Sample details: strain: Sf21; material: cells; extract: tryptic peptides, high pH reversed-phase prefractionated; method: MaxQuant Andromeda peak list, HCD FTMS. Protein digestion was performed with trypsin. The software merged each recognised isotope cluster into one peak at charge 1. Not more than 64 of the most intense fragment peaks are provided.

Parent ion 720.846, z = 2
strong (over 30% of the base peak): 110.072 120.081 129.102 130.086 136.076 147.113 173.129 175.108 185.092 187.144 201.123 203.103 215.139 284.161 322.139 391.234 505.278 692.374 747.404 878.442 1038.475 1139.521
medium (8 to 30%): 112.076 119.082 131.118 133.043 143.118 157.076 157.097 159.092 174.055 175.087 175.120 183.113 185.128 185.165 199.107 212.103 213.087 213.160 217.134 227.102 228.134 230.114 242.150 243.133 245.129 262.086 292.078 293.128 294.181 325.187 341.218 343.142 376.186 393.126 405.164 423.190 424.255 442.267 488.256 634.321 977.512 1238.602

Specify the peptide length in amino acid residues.
Its length is 12 residues.

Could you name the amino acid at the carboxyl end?
Lysine, K.

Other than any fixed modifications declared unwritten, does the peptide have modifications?
Affirmative: carbamidomethylation on C5.

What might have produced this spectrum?
TTVTC(+57.02)MLENPFK 99%

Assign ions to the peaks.
185.09 = b2-H2O | 120.08 = imm F | 391.23 = y3 | 203.10 = b2 | 130.09 = y1-NH3 | 1139.52 = y9 | 284.16 = b3-H2O | 175.11 = a2 | 878.44 = y7 | 129.10 = y1-H2O | 505.28 = y4 | 1038.48 = y8 | 147.11 = y1 | 747.40 = y6 | 201.12 = TV internal | 215.14 = LE-CO internal | 173.13 = TV-CO internal | 212.10 = NP internal | 262.09 = TC(+57.02) internal | 1238.60 = y10 | 294.18 = y2 | 634.32 = y5 | 245.13 = PF internal | 217.13 = PF-CO internal | 133.04 = imm C(cam) | 393.13 = TC(+57.02)M internal | 488.26 = y4-NH3 | 292.08 = C(+57.02)M internal | 183.11 = TV-H2O internal | 243.13 = LE internal | 405.16 = C(+57.02)ML internal

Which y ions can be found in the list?
y1, y2, y3, y4, y5, y6, y7, y8, y9 and y10.